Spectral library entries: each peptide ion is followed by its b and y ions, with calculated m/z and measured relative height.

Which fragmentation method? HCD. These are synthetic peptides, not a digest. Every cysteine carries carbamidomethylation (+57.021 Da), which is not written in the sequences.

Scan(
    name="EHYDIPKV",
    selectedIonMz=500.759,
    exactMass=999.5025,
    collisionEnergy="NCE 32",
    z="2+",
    mass=[118.086,246.181,267.109,286.176,343.234,430.172,436.237,442.219,456.318,545.199,571.345,658.283,734.408,755.336],
    i=[14.8,33.0,75.0,3.4,100.0,19.3,18.2,17.0,12.5,70.5,6.8,65.9,29.5,10.2],
    ion=["y1","y2","b2","y5^2","y3","b3","y7^2","b7^2","y4","b4","y5","b5","y6","b6"]
)

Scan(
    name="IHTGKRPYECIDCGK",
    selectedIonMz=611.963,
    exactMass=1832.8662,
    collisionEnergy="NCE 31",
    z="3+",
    mass=[147.113,204.134,251.150,352.198,364.165,479.192,592.276,649.287,713.334,735.862,741.845,752.307,792.369,844.388,860.898,881.349,1141.465],
    i=[4.0,6.0,43.0,5.0,21.0,5.0,2.0,1.0,2.0,6.0,23.0,2.0,100.0,2.0,5.0,1.0,3.0],
    ion=["y1","y2","b2","b3","y3","y4","y5","y10^2","y11^2","b12^2","y12^2","y6","y13^2","b14^2","y14^2","y7","y9"]
)

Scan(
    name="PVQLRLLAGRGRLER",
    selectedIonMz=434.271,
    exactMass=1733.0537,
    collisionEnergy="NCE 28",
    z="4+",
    mass=[175.119,197.128,470.632,513.318,520.655,546.341],
    i=[22.2,11.1,11.1,100.0,11.1,88.9],
    ion=["y1","b2","y12^3","y13^3","b14^3","y14^3"]
)

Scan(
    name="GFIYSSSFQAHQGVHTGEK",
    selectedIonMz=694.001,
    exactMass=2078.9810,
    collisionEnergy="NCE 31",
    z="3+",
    mass=[147.113,205.097,318.181,333.177,434.225,496.749,532.268,568.277,571.283,596.297,669.831,713.347,727.373,756.863,800.379,855.432,874.413,881.911,938.453,992.491,1063.528,1191.587],
    i=[10.0,38.0,30.0,11.0,19.0,2.0,3.0,1.0,21.0,2.0,12.0,19.0,21.0,26.0,81.0,15.0,4.0,100.0,18.0,24.0,17.0,6.0],
    ion=["y1","b2","b3","y3","y4","y9^2","y10^2","b5","y5","y11^2","y12^2","y13^2","y7","y14^2","y15^2","y8","b16^2","y16^2","y17^2","y9","y10","y11"]
)

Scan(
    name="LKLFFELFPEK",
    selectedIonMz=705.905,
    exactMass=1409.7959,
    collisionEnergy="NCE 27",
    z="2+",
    mass=[147.113,242.186,276.155,355.270,373.208,502.339,520.277,633.361,649.363,762.403,778.450,891.534,909.472,1038.602,1056.540,1135.655,1169.624,1264.698,1297.719],
    i=[10.0,75.0,4.0,33.0,75.0,10.0,26.0,12.0,44.0,16.0,6.0,9.0,38.0,17.0,60.0,1.0,100.0,4.0,1.0],
    ion=["y1","b2","y2","b3","y3","b4","y4","y5","y10^2","y6","b6","b7","y7","b8","y8","b9","y9","b10","y10"]
)

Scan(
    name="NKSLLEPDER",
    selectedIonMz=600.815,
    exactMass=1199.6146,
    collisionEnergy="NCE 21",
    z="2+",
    mass=[175.119,243.145,304.162,330.177,443.261,516.241,543.793,556.345,645.284,685.388,758.368,871.452,897.468,958.484],
    i=[6.5,41.9,87.1,12.9,16.1,35.5,12.9,22.6,35.5,25.8,32.3,29.0,67.7,100.0],
    ion=["y1","b2","y2","b3","b4","y4","y9^2","b5","y5","b6","y6","y7","b8","y8"]
)

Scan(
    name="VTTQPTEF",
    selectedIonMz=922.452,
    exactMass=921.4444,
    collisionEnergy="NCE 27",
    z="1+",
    mass=[201.123,295.129,396.177,430.230,493.229,527.282,621.288,628.330,722.336,757.373],
    i=[8.0,5.0,3.0,8.0,100.0,1.0,5.0,3.0,3.0,5.0],
    ion=["b2","y2","y3","b4","y4","b5","y5","b6","y6","b7"]
)

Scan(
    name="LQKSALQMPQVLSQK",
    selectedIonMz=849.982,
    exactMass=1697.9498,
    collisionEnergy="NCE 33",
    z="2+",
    mass=[147.113,242.150,275.171,362.203,457.277,475.287,528.314,574.356,729.411,769.457,793.440,799.467,900.497,930.508,1058.566,1171.650,1242.688,1329.719,1457.814],
    i=[14.0,55.0,14.0,42.0,24.0,36.0,16.0,18.0,30.0,10.0,7.0,100.0,13.0,44.0,27.0,22.0,20.0,29.0,16.0],
    ion=["y1","b2","y2","y3","b4","y4","b5","y5","y13^2","b7","y14^2","y7","b8","y8","y9","y10","y11","y12","y13"]
)

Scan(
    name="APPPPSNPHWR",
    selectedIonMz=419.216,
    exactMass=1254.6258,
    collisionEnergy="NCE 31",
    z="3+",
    mass=[169.097,175.119,249.632,266.150,298.159,361.198,398.696,447.222,495.749,498.257,544.275,595.310,709.353,796.385,893.438,895.442,990.490],
    i=[15.0,3.0,1.0,2.0,4.0,3.0,2.0,27.0,100.0,2.0,28.0,11.0,3.0,7.0,36.0,1.0,10.0],
    ion=["b2","y1","y3^2","b3","y4^2","y2","y6^2","y7^2","y8^2","y3","y9^2","y4","y5","y6","y7","b9","y8"]
)

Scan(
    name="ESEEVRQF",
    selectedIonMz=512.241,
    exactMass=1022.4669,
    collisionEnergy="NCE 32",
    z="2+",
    mass=[166.086,217.082,275.161,294.145,346.124,450.246,475.167,549.314,678.357,730.337,807.400,894.432],
    i=[7.0,14.0,1.0,7.0,6.0,100.0,2.0,88.0,73.0,2.0,43.0,17.0],
    ion=["y1","b2","y4^2","y2","b3","y3","b4","y4","y5","b6","y6","y7"]
)

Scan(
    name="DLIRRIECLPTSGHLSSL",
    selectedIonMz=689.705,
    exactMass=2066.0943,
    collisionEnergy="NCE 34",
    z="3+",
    mass=[110.071,132.102,219.134,229.118,306.166,327.706,342.202,448.769,528.785,585.327,684.377,727.893,756.404,824.933,881.475,898.463],
    i=[66.0,6.0,8.0,7.0,2.0,1.0,2.0,4.0,3.0,7.0,5.0,9.0,100.0,30.0,2.0,2.0],
    ion=["imm. H","y1","y2","b2","y3","b5^2","b3","b7^2","b8^2","b9^2","b11^2","b12^2","b13^2","b14^2","b15^2","y9"]
)

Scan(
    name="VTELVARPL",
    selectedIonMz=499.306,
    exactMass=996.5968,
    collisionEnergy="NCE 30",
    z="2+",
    mass=[132.102,201.123,229.155,278.184,330.166,334.726,385.256,443.250,449.771,456.293,542.318,555.361,668.445,769.457,797.488,898.536],
    i=[7.0,45.0,26.0,7.0,24.0,3.0,15.0,18.0,3.0,88.0,2.0,94.0,76.0,12.0,100.0,24.0],
    ion=["y1","b2","y2","y5^2","b3","y6^2","y3","b4","y8^2","y4","b5","y5","y6","b7","y7","y8"]
)

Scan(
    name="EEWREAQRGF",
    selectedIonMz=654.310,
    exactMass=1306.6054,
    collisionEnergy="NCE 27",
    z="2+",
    mass=[166.086,223.108,259.092,379.209,432.228,507.267,525.267,543.260,571.771,578.305,589.789,601.273,707.347,730.315,801.353,929.411],
    i=[3.0,6.0,4.0,3.0,2.0,3.0,100.0,25.0,8.0,11.0,26.0,5.0,11.0,5.0,3.0,6.0],
    ion=["y1","y2","b2","y3","y7^2","y4","y8^2","b8^2","b9^2","y5","y9^2","b4","y6","b5","b6","b7"]
)